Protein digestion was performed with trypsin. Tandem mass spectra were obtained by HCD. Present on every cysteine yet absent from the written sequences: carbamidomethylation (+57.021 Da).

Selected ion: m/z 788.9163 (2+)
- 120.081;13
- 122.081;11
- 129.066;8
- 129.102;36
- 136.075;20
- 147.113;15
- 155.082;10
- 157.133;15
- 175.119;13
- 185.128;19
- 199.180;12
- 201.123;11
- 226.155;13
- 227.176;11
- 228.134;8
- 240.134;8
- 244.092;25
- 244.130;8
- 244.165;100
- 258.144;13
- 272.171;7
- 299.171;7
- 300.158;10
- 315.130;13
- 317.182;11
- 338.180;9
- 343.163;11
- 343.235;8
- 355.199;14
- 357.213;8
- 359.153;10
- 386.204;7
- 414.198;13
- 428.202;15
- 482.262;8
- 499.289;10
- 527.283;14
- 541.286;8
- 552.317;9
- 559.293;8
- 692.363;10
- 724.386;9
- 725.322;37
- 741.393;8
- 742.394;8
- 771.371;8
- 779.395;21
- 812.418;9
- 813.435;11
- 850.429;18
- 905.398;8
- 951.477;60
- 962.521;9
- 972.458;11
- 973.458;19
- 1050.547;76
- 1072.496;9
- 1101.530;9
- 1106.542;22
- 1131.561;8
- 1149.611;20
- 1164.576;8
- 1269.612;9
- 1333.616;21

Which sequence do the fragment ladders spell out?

Neutral mass 1575.818 Da (precursor m/z 788.9163, 2+).

y ions, from the C-terminus, starting at water plus a proton (19.018):
y1 147.113: +128.095 = K
y2 244.165: +97.052 = P
y? 692.363: +448.198 = a gap of unknown composition
y? 779.395: +87.032 = S
y? 850.429: +71.034 = A
y? 951.477: +101.048 = T
y? 1050.547: +99.070 = V
y? 1149.611: +99.064 = V
Interval from the last y ion to the full peptide (MH+): 427.21 = a gap of unknown composition

Starting from a proton (1.007), the b series reads from the N-terminus:
b2 185.128: +184.121 = tentatively A + L/I, order unknown
b3 300.158: +115.030 = D
b5 527.283: +227.125 = tentatively A + R, or L/I + N, or Q + V, order unknown

Between the cleavages of b 300.158 and y 1149.611, by the precursor mass: 128.06 = Q

The steps fix <184.121>DQVVTAS<448.198>PK, where a mass stands for residues that they leave open.

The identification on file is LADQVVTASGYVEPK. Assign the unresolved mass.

184.121 = LA (calculated 184.121)
448.198 = GYVE (calculated 448.196)
Whole peptide: calculated 1575.814 Da, measured 1575.818.

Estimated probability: 99%
Assignments:
244.165 → y2
1050.547 → y10
951.477 → y9
129.102 → y1-H2O
244.092 → internal DQ
779.395 → y7
1149.611 → y11
136.075 → Y immonium
185.128 → b2
850.429 → y8
157.133 → a2
147.113 → y1
355.199 → y3-H2O
527.283 → b5
315.130 → internal ADQ
226.155 → y2-H2O
414.198 → internal ADQV
201.123 → internal VT
343.163 → internal DQV
499.289 → a5
300.158 → b3
692.363 → y6
228.134 → internal QV